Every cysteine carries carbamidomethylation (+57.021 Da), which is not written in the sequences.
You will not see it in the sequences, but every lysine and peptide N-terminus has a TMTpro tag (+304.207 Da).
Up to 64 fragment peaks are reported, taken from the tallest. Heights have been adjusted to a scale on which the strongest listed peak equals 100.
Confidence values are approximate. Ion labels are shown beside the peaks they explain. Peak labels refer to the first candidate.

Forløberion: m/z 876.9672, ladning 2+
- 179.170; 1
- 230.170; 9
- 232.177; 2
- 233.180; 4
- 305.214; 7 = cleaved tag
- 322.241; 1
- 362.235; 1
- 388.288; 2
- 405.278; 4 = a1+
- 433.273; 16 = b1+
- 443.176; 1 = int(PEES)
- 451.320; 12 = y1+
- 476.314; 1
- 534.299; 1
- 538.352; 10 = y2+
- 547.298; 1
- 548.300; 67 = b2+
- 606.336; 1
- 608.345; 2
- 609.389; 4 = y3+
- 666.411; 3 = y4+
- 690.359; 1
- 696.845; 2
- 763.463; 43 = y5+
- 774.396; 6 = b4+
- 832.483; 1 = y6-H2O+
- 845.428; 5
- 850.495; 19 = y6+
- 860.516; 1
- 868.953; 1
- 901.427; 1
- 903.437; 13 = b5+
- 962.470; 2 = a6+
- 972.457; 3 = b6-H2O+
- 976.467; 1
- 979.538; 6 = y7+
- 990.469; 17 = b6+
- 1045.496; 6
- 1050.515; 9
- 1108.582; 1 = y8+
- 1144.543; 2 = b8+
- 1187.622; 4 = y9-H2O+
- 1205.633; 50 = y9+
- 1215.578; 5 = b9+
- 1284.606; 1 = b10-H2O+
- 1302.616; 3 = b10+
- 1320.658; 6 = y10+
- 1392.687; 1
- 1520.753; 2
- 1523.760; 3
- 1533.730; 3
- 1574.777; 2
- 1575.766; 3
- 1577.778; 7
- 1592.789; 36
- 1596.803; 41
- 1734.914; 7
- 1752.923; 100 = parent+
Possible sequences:
* QDPEESPGASK: confident
Mods: only the fixed ones
Elemental formula: C62[13C]14H123N15[15N]4O27
Error: +0.7 ppm
Share of listed intensity explained: 72%
Source protein: Unconventional myosin-XVIIIb (MYO18B, A0A9F3QTZ1)
Position in protein: 85-95
Neutral mass: 1751.920 Da
Residues whose order the peaks leave open: none

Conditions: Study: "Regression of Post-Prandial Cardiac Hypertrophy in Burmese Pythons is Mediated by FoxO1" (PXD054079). Sample origin: Python bivittatus. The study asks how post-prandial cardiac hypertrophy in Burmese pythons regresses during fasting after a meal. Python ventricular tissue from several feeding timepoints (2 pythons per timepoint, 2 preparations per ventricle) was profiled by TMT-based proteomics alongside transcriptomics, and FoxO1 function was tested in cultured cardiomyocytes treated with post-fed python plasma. The sample: material: heart ventricle tissue; mixed: pooled feeding timepoints (TMT multiplex). Digested with trypsin. The instrument in this experiment was Q Exactive HF-X. Processing: isotope clusters collapsed and converted to charge 1; other peaks left as measured.